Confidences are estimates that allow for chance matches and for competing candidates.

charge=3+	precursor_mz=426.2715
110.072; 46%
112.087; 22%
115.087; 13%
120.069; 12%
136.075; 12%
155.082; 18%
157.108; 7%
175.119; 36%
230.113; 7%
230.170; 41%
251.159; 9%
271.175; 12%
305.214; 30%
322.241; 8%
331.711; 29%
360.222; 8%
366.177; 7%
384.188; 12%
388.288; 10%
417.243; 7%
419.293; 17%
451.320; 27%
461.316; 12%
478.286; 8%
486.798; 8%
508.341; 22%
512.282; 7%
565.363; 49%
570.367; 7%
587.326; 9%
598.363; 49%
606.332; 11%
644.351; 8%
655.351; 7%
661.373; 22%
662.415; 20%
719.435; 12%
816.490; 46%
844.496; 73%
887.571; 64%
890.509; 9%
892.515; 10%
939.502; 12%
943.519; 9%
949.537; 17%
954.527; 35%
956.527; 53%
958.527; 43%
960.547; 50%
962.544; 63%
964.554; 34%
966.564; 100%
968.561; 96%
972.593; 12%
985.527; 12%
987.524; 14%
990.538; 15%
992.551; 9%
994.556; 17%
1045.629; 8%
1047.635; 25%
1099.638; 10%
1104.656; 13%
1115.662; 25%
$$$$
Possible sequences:
1. (tmtpro)-RPGPGGK(tmtpro) 0.99
Mods: a TMTpro tag on the N-terminus and a TMTpro tag on K7; Elemental formula: C44[13C]14H99N13[15N]4O14; Explained intensity: 22%; Measured neutral mass: 1275.793 Da; Stretches of unproven order: none
Fragment assignments:
* 112.087 = R-NH3 immonium
* 271.175 = b2-NH3++
* 305.214 = whole tag
* 331.711 = y4++
* 360.222 = y5++
* 451.320 = y1
* 461.316 = b1
* 508.341 = y2
* 565.363 = y3
* 598.363 = b3-NH3
* 662.415 = y4
* 719.435 = y5
* 816.490 = y6

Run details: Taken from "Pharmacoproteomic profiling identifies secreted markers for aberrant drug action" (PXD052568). The origin of the sample is Homo sapiens. Secretome or cell samples prepared by SP3 with trypsin/LysC digestion, TMT or TMTpro labelling, and high-pH reversed-phase fractionation. Nano-LC C18 (50 cm) separation, data-dependent HCD on Q Exactive or Orbitrap Fusion Lumos. The sample: strain: HepaRG. The digest was prepared with trypsin.